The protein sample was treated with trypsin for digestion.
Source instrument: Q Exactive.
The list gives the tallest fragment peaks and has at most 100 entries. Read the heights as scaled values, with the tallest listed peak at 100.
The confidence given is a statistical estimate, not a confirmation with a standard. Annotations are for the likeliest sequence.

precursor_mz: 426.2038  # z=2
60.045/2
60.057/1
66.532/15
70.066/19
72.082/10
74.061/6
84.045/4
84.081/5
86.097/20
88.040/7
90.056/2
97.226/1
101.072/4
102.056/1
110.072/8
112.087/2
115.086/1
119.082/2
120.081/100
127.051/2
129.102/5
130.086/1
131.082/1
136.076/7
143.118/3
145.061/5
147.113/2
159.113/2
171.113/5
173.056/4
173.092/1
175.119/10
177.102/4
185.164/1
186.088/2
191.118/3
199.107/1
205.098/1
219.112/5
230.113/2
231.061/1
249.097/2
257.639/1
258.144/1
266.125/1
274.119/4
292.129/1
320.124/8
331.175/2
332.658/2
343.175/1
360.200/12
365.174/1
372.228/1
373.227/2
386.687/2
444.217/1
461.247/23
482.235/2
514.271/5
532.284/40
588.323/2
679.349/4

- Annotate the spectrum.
  m/z 175.12: y1 +R
m/z 360.20: y3 +GQ
m/z 461.25: y4 +T
m/z 532.28: y5 +A
m/z 679.35: y6 +F
m/z 173.06: b2 +DG
m/z 320.12: b3 +F
m/z 343.18: y3-NH3
m/z 444.22: y4-NH3
m/z 514.27: y5-H2O
m/z 257.64: y5-H2O^2
m/z 331.18: y6-H2O^2
m/z 88.04: a1
m/z 145.06: a2
m/z 292.13: a3
m/z 173.09: int AT
m/z 177.10: int GF-CO
m/z 186.09: int GQ
m/z 191.12: int FA-CO
m/z 205.10: int GF
m/z 219.11: int FA
m/z 230.11: int ATG
m/z 74.06: immonium T
m/z 84.05: immonium Q-NH3
m/z 101.07: immonium Q
m/z 112.09: immonium R-NH3
m/z 120.08: immonium F

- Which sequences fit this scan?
  DGFATGQR (near certain)